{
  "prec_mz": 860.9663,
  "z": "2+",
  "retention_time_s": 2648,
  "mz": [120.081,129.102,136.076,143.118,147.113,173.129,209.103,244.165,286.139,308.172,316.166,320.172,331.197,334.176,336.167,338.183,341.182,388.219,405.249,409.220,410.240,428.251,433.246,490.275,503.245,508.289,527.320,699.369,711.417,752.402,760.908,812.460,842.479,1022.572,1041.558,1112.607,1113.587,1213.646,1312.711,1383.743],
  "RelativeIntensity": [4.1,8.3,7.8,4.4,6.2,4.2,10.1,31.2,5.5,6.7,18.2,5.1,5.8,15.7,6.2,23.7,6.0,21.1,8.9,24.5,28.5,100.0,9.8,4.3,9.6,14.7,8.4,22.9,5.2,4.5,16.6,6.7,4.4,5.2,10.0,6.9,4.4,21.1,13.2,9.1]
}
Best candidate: TVHAVTATQLPVDGPSK
Match probability: 99%
Mods: none | Elemental formula: C75H125N21O25 | Theoretical neutral mass: 1719.9155 Da | Precursor mass error: +1.5 ppm | Explained intensity: 49% | Bond coverage: 12 of 16 | Observed mass: 1719.918 Da | Order not shown by the fragments: T1-V2, T8-Q9, P11-V12, P15-S16
Peak assignments: 409.220 [b4], 338.183 [b3], 699.369 [y7], 1213.646 [y12], 388.219 [y4], 760.908 [y15²⁺], 508.289 [b5], 1312.711 [y13], 209.103 [int HA], 1041.558 [y10], 503.245 [y5], 1383.743 [y14], 129.102 [y1-H2O], 1112.607 [y11], 812.460 [y8], 308.172 [int VHA], 147.113 [y1], 331.197 [y3], 1022.572 [b10], 320.172 [b3-H2O], 752.402 [y15-NH3²⁺], 490.275 [b5-H2O], 173.129 [a2]

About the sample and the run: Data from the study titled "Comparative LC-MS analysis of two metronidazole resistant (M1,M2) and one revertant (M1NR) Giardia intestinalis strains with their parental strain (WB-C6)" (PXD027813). Sample origin: Giardia lamblia ATCC 50803. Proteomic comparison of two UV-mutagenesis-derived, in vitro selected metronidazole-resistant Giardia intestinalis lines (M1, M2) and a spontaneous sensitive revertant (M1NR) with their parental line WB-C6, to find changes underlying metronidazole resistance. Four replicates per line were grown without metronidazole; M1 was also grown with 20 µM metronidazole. Recorded for this sample: material: trophozoite cells; medium: TYI-S-33; strain: WB-C6; genotype: parental, metronidazole sensitive. Digestion of the proteins employed trypsin. The instrument was Q Exactive Plus, and the fragmentation method was HCD.